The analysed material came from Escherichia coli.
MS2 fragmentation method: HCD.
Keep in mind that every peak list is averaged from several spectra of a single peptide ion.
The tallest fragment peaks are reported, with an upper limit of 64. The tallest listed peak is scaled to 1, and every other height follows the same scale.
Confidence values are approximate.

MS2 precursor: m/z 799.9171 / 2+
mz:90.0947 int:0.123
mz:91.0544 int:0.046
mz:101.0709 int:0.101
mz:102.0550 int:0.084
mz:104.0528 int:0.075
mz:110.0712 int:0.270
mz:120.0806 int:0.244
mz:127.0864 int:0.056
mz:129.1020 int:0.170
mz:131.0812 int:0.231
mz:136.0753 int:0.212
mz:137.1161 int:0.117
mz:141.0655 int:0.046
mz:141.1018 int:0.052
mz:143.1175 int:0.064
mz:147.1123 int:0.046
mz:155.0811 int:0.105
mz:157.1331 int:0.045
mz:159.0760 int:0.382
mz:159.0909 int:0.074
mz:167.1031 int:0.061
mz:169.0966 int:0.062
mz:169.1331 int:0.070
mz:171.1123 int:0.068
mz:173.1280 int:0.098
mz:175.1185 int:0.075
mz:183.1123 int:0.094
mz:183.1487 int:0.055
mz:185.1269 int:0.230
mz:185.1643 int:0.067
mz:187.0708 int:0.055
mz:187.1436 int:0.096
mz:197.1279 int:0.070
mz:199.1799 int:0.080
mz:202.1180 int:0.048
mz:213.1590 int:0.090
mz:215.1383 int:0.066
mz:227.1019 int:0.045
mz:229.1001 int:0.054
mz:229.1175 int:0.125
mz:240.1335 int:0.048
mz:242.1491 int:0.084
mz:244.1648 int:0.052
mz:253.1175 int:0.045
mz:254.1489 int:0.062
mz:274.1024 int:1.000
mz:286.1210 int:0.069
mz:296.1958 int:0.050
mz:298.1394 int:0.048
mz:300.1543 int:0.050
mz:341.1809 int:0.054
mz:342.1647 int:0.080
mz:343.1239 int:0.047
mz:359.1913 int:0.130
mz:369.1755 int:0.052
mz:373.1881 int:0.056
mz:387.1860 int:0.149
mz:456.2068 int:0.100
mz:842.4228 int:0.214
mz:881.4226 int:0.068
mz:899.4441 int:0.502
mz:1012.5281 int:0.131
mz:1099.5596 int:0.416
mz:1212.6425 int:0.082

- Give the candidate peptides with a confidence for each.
  SADLISIGPMLQGMR[+10.0083] [99%]

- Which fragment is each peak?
  274.1024  b3
899.4441  y8
1099.5596  y10
159.0760  b2
131.0812  a2
185.1269  y1
842.4228  y7
387.1860  b4
1012.5281  y9
359.1913  a4
229.1175  int DL
155.0811  int GP
101.0709  imm Q
242.1491  int LQ
1212.6425  y11
104.0528  imm M
286.1210  int GPM
171.1123  int IG
143.1175  int IG-CO
127.0864  int GP-CO
373.1881  y3
187.0708  int AD
229.1001  int PM
369.1755  b4-H2O
300.1543  int ADL
141.0655  b2-H2O